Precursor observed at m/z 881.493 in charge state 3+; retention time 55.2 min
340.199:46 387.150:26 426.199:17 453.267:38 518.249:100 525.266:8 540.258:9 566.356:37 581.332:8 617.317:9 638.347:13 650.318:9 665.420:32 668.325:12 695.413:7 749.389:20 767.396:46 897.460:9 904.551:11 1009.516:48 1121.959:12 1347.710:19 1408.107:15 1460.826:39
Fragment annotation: y5 at 518.249, y6 +V at 617.317, b5 at 540.258, b6 +Q at 668.325, b7 +V at 767.396, b9 +LE at 1009.516, b13 at 1347.710, b14 +I at 1460.826, b6-H2O at 650.318, b7-H2O at 749.389, internal PSSD at 387.150, internal PEAQ at 426.199, internal PEAQV at 525.266, internal PLEIL at 566.356, internal PLEILV at 665.420
Suggested sequence: ELPEAQVLEPIAGIPLEILVPSSDI, 90%
PTMs: none
Elemental formula: C121H200N26O39
Monoisotopic mass: 2641.4466 Da
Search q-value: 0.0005
Source protein: Metallo-hydrolase/oxidoreductase superfamily protein (T3M22.5, Q9C535)
Location: 326-350
Residues the ladder does not order: E1-A5, L8-E9, P10-G13, P15-L19, P21-I25

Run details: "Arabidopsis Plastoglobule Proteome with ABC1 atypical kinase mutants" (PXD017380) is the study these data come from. Sampled organism(s): Arabidopsis thaliana. Sample details: strain: Col-0; time: 2.5 weeks growth; medium: soil, 16 hour photoperiod. Peptides were generated by digestion with trypsin. Run on Q Exactive.